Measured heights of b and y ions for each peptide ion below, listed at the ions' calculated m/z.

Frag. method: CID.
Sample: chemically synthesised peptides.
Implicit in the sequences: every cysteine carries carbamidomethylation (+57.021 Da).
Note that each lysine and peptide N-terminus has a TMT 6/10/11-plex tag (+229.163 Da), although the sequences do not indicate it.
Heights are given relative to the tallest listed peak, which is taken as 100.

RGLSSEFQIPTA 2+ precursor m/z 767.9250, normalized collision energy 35
288.155   18 "y3"
401.239   2 "y4"
430.245   3 "b6^2"
503.780   3 "b7^2"
556.377   1 "b3"
567.809   100 "b8^2"
624.351   57 "b9^2"
672.877   11 "b10^2"
723.401   18 "b11^2"
859.484   6 "b6"
1006.552   4 "b7"
1134.610   15 "b8"
1247.695   56 "b9"

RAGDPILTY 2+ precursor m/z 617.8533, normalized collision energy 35
182.081   1 "y1"
283.129   9 "y2"
315.182   27 "b4^2"
363.708   2 "b5^2"
386.271   3 "b1"
396.213   4 "y3"
420.250   9 "b6^2"
457.308   2 "b2"
476.793   29 "b7^2"
514.330   2 "b3"
527.316   38 "b8^2"
606.350   51 "y5"
629.357   100 "b4"
839.494   10 "b6"
952.578   15 "b7"
1053.625   1 "b8"

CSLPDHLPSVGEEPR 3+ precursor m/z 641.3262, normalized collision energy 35
272.172   7 "y2"
387.193   3 "y7^2"
401.214   1 "y3"
435.719   5 "y8^2"
470.231   100 "b6^2"
477.233   2 "b2"
492.261   3 "y9^2"
526.773   39 "b7^2"
530.257   2 "y4"
560.791   3 "y10^2"
575.300   2 "b8^2"
587.278   16 "y5"
590.317   10 "b3"
618.304   3 "y11^2"
666.831   2 "y12^2"
668.350   13 "b10^2"
686.347   3 "y6"
687.370   2 "b4"
696.861   2 "b11^2"
761.382   4 "b12^2"
773.379   5 "y7"
802.397   21 "b5"
825.903   19 "b13^2"
870.432   95 "y8"
874.430   3 "b14^2"
939.456   5 "b6"
983.516   4 "y9"
1052.540   5 "b7"